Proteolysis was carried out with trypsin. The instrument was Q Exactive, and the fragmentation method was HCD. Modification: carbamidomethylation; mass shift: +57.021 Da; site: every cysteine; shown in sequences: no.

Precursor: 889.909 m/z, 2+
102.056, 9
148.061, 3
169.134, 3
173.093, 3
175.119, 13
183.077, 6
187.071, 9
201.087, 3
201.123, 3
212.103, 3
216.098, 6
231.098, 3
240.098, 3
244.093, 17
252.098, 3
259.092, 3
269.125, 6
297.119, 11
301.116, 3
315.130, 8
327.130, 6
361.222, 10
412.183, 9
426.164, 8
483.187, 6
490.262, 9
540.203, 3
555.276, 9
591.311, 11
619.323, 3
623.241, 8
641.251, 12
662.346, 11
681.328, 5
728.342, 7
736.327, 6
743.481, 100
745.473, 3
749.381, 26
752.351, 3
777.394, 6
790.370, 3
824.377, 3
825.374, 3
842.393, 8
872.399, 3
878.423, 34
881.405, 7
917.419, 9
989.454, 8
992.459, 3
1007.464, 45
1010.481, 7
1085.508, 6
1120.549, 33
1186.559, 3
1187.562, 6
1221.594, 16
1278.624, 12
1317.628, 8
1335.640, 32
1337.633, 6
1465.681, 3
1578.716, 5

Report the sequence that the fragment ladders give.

Given a precursor m/z of 889.909 and a charge of 2+, the neutral mass equals 1777.803 Da.

y ions in order from the C-terminus, measured from water plus a proton (19.018):
y1 175.119: +156.101 = R
y3 361.222: +186.103 = possibly S + V
y4 490.262: +129.040 = E
y5 591.311: +101.049 = T
y6 662.346: +71.035 = A
y7 749.381: +87.035 = S
y8 878.423: +129.042 = E
y9 1007.464: +129.041 = E
y10 1120.549: +113.085 = L/I
y11 1221.594: +101.045 = T
y12 1278.624: +57.030 = G
y13 1335.640: +57.016 = G
y ion 1578.716: +243.076 = possibly D + Q, or E + N
The last y ion falls 200.09 short of MH+, which corresponds to possibly A + E

b series, read from the N-terminus, beginning at a proton (1.007):
b2 201.087: +200.080 = possibly A + E
b ion 315.130: +114.043 = a gap consistent with N, or G + G

The complement of y 1335.640 lies 129.05 from b 315.130: E

Putting the steps together: [gap 200.080][gap 114.043]EGGTLEESATE[gap 186.103]R. This is not a full sequence. Each L may be isoleucine.

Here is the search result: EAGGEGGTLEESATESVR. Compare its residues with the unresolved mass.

200.080 Da is EA, whose residues add up to 200.080.
114.043 Da is GG, whose residues add up to 114.043.
186.103 Da is SV, whose residues add up to 186.100.
Total: 1777.797 Da calculated, 1777.803 Da from the precursor.

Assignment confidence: confident, 99%
Identified fragments:
- y9, 1007.464
- y8, 878.423
- y10, 1120.549
- y13, 1335.640
- y7, 749.381
- internal GGE, 244.093
- y11, 1221.594
- y1, 175.119
- b8-H2O, 641.251
- y12, 1278.624
- y5, 591.311
- y6, 662.346
- b4-H2O, 297.119
- y3, 361.222
- a1, 102.056
- internal GE, 187.071
- y4, 490.262
- b5-H2O, 426.164
- b4, 315.130
- y9-H2O, 989.454
- y13-H2O, 1317.628
- b6-H2O, 483.187
- internal GGT, 216.098
- b2-H2O, 183.077
- y16, 1578.716
- internal GGEG, 301.116
- b2, 201.087
- internal TE, 231.098
- b3-H2O, 240.098
- b7-H2O, 540.203
- y15-H2O++, 752.351
- a2, 173.093
- internal EE, 259.092